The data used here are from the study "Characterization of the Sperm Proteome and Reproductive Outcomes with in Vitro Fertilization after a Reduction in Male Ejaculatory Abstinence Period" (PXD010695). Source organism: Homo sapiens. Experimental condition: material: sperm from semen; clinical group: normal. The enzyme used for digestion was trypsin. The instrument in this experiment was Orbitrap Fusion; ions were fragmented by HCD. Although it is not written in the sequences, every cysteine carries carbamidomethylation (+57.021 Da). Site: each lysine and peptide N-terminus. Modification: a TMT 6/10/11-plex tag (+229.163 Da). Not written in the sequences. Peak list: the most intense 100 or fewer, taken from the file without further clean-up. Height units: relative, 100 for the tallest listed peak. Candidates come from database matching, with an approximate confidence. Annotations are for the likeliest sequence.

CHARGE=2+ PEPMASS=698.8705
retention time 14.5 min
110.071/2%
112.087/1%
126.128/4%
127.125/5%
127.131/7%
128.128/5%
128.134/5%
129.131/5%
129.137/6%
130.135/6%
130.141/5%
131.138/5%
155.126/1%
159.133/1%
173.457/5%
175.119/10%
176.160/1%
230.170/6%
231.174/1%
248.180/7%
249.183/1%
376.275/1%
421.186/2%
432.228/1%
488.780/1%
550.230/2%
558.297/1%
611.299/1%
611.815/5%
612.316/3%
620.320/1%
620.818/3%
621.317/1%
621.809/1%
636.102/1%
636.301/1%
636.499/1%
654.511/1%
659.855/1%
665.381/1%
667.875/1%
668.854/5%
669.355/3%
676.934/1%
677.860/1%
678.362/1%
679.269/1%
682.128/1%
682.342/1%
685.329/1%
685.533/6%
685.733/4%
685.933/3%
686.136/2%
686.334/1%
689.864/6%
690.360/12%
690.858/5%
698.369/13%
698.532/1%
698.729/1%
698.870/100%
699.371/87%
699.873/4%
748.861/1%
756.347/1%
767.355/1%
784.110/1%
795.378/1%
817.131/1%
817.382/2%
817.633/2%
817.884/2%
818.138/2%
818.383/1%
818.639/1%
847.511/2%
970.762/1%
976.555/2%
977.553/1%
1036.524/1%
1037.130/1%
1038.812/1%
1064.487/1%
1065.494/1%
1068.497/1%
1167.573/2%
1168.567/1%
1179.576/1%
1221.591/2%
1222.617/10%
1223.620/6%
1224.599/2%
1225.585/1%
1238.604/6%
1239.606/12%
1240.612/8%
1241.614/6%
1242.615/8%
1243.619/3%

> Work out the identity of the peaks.
698.870 parent(2+), 699.371 parent(2+) isotope, 690.360 parent-17(2+), 175.119 y1, 1222.617 b6, 127.131 reporter, 130.135 reporter, 1223.620 b6 isotope, 689.864 parent-18(2+), 230.170 tag ion, 129.137 reporter, 131.138 reporter, 128.128 reporter, 611.815 b6(2+), 130.141 reporter, 129.131 reporter, 128.134 reporter, 690.858 parent-17(2+) isotope, 127.125 reporter, 126.128 reporter, 699.873 parent(2+) 2nd isotope, 612.316 b6(2+) isotope, 421.186 y3, 550.230 y4, 847.511 b3, 976.555 b4, 488.780 b4(2+), 977.553 b4 isotope, 231.174 tag ion isotope, 1036.524 y6, 112.087 Imm-R-17, 679.269 y5

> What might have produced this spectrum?
1. MKEEMDR | secure

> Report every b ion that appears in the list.
b3, b4 and b6.